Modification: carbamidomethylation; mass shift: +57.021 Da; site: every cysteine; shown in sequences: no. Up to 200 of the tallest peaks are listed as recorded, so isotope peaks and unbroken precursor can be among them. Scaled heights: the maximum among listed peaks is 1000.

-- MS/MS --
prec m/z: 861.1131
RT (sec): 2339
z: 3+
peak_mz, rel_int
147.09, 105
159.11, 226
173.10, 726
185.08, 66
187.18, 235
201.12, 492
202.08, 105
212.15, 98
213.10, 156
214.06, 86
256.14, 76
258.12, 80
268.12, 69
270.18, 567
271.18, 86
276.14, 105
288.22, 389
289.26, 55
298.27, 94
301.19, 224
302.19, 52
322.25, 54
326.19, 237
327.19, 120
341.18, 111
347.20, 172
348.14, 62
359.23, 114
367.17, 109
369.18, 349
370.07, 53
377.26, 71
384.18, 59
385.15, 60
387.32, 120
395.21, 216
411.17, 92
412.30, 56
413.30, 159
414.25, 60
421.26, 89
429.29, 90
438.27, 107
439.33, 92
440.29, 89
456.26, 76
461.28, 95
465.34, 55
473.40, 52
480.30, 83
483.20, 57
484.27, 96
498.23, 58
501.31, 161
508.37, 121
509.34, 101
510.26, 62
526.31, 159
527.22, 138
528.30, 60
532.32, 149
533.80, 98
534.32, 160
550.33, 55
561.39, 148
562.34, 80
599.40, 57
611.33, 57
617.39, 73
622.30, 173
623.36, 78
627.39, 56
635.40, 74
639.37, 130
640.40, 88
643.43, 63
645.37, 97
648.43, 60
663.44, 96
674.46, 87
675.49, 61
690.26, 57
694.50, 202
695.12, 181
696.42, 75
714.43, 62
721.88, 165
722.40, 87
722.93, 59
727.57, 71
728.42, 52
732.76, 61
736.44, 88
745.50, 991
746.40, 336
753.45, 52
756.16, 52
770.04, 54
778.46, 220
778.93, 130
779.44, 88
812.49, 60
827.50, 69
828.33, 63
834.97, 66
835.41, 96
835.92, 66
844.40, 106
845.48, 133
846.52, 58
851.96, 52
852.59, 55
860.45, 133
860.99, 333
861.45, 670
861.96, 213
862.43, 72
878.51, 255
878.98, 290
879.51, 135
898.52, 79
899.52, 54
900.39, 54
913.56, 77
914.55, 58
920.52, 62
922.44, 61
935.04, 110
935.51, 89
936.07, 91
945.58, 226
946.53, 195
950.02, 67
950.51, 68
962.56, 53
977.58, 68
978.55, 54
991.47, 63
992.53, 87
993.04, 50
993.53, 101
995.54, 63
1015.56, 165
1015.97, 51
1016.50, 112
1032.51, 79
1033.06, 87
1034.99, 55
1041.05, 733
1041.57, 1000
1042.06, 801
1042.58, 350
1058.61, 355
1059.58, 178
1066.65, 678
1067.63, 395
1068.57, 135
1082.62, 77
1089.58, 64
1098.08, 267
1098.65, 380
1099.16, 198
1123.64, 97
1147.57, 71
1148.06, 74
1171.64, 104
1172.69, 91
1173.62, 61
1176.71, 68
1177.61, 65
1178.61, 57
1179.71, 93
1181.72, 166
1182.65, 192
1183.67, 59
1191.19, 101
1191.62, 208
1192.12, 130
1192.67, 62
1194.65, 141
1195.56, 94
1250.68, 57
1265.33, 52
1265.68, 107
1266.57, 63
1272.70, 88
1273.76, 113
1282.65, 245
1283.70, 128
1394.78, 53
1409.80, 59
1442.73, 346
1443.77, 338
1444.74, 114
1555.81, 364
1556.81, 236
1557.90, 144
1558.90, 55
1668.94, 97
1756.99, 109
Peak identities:
y1 +K	147.09
y2 +E	276.14
y3 +A	347.20
y5 +TL	561.39
y6 +I	674.46
y8 +SH	898.52
y10 +PA	1066.65
y10^2	533.80
y11 +D	1181.72
y12 +T	1282.65
y13 +C	1442.73
y13^2	721.88
y14 +I	1555.81
y14^2	778.46
y15 +I	1668.94
y15^2	834.97
y16^2 +S	878.51
y17^2 +L	935.04
y18^2 +D	992.53
y19^2 +P	1041.05
y20^2 +N	1098.08
y21^2 +V	1147.57
y22^2 +S	1191.19
b2 +SL	201.12
b3 +S	288.22
b4 +V	387.32
b5 +N	501.31
b9	913.56
y12-NH3	1265.68
b3-H2O	270.18
b4-H2O	369.18
b5-NH3	484.27
b18-H2O^2	945.58
a2	173.10
a4	359.23
b4-H2O iso1	370.07
y8 iso1	899.52
y10 iso1	1067.63
y12-NH3 iso1	1266.57
y12 iso1	1283.70
y13 iso1	1443.77
y14 iso1	1556.81
Assignment: SLSVNPDLSIICTDPASHITLAEK (confidence 0.99)
PTMs: only the fixed ones
Calculated monoisotopic mass: 2580.3105 Da
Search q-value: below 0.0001
Protein: Oxidoreductase domain protein (Nmar_0136, A9A1R5)
Residues: 65-88
Species: Nitrosopumilus maritimus

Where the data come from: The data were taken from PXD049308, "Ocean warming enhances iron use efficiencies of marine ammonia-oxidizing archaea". Derived from Nitrosopumilus maritimus SCM1. Sample conditions: strain: SCM1; material: whole cells; medium: trace metal clean medium with 1 mM ammonia. Digestion protease: trypsin. Instrument | Orbitrap Fusion. MS2 resolution: low (0.5 m/z tolerance).